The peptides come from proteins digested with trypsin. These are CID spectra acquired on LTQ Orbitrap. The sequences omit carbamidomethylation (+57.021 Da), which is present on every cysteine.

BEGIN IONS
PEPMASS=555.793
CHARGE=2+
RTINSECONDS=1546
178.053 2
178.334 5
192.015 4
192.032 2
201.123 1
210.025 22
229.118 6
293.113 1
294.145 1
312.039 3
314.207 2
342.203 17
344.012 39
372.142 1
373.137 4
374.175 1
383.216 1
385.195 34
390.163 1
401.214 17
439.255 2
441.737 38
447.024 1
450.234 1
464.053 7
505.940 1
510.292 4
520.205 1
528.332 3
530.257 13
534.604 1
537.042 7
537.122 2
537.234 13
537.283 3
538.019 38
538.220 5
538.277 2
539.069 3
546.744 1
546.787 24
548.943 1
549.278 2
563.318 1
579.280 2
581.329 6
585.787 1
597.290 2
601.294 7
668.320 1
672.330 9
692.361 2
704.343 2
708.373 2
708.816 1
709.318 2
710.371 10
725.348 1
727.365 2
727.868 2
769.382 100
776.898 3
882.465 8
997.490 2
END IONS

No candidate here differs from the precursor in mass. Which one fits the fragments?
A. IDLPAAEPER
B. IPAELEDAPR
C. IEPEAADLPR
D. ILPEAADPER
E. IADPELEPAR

Pick A, IDLPAAEPER.

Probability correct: 0.99
Peaks accounted for: 769.382: y7; 441.737: y8(2+); 385.195: y7(2+); 546.787: precursor-H2O(2+); 342.203: b3; 401.214: y3; 530.257: y4; 710.371: b7; 672.330: y6; 882.465: y8; 601.294: y5; 229.118: b2; 581.329: b6; 510.292: b5; 439.255: b4; 692.361: b7-H2O; 314.207: a3; 997.490: y9; 563.318: b6-H2O; 201.123: a2